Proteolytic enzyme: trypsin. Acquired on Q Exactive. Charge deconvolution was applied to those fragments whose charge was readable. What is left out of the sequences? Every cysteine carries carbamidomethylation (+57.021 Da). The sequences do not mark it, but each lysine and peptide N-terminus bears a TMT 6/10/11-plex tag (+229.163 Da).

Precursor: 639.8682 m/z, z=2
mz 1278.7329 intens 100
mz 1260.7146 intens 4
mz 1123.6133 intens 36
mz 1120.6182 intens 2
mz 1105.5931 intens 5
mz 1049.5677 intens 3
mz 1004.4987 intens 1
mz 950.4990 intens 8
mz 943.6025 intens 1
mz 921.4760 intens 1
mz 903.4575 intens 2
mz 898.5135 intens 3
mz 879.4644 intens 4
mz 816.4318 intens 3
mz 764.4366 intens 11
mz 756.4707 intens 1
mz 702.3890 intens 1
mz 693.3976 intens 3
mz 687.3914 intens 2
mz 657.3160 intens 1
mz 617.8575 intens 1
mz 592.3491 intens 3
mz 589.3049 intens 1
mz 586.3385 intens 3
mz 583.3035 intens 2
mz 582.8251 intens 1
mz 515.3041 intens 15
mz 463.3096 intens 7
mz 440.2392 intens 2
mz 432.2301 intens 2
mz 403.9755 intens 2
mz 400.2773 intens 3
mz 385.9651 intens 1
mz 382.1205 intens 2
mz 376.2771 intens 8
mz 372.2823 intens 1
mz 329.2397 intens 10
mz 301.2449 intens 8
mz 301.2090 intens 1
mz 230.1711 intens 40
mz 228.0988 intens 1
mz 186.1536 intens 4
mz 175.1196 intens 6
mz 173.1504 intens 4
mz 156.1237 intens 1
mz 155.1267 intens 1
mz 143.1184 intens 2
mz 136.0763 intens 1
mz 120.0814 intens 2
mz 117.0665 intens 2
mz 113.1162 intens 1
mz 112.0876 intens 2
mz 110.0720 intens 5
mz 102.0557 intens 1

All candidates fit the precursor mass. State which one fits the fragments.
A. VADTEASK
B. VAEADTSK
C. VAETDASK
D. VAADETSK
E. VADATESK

E, VADATESK.

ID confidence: 0.99
Fragment annotation: {"1278.7329": "precursor", "230.1711": "cleaved tag", "515.3041": "b3", "764.4366": "y5", "329.2397": "b1", "301.2449": "a1", "950.4990": "y7", "376.2771": "y1", "463.3096": "y2", "879.4644": "y6", "400.2773": "b2", "816.4318": "b6", "586.3385": "b4", "693.3976": "y4", "592.3491": "y3", "440.2392": "y6²⁺", "903.4575": "b7", "687.3914": "b5", "102.0557": "imm. E", "372.2823": "a2"}